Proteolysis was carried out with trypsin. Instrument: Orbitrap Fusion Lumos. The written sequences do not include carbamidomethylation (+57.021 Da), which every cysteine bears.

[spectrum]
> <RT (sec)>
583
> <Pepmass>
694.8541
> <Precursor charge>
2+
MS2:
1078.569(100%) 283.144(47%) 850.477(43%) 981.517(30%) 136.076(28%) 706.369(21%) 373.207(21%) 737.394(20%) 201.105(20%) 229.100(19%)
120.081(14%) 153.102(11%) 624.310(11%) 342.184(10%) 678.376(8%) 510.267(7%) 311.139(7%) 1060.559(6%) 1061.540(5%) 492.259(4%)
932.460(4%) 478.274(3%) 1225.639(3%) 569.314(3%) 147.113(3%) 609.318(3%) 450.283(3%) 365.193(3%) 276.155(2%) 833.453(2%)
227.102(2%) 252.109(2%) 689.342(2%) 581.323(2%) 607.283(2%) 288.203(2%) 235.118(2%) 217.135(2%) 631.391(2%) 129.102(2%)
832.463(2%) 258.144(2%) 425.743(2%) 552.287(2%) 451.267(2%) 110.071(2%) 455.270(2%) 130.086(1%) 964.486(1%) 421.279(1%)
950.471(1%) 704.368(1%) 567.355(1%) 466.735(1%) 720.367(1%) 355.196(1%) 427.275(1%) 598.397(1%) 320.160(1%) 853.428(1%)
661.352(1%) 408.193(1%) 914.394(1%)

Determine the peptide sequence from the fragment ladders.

Given a precursor m/z of 694.8541 and a charge of 2+, the neutral mass equals 1387.694 Da.

y series, read from the C-terminus, starting from water plus a proton (19.018):
y1 147.113: +128.095 = K
y2 276.155: +129.042 = E
y3 373.207: +97.052 = P
y4 510.267: +137.060 = H
y5 624.310: +114.043 = N
y6 737.394: +113.084 = L/I
y7 850.477: +113.083 = L/I
y8 981.517: +131.040 = M
y9 1078.569: +97.052 = P
y10 1225.639: +147.070 = F
Remaining mass between the last y ion and MH+: 163.06 = Y

The b ladder begins at 1.007 (a proton) and is read from the N-terminus:
b2 311.139: +310.132 = a gap consistent with F + Y
b3 408.193: +97.054 = P

YFPMLLNHPEK, calculated mass 1387.696 Da, is the peptide that was matched. Caveat: nothing in these steps tells L from I.

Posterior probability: 0.99
Assignments: immonium H at 110.071; immonium F at 120.081; y1-H2O at 129.102; y1-NH3 at 130.086; immonium Y at 136.076; y1 at 147.113; int. PM-CO at 201.105; int. PE at 227.102; int. PM at 229.100; int. HP at 235.118; int. NH at 252.109; y2-H2O at 258.144; y2 at 276.155; a2 at 283.144; b2 at 311.139; int. PML at 342.184; y3-H2O at 355.196; int. LNH at 365.193; y3 at 373.207; b3 at 408.193; y7^2 at 425.743; int. PMLL at 455.270; int. LLNH at 478.274; y4-H2O at 492.259; y4 at 510.267; int. PMLLN at 569.314; y5-NH3 at 607.283; y5 at 624.310; int. PMLLNH at 706.369; y6-NH3 at 720.367; y6 at 737.394; y7-H2O at 832.463; y7-NH3 at 833.453; y7 at 850.477; y8-NH3 at 964.486; y8 at 981.517; y9-H2O at 1060.559; y9-NH3 at 1061.540; y9 at 1078.569; y10 at 1225.639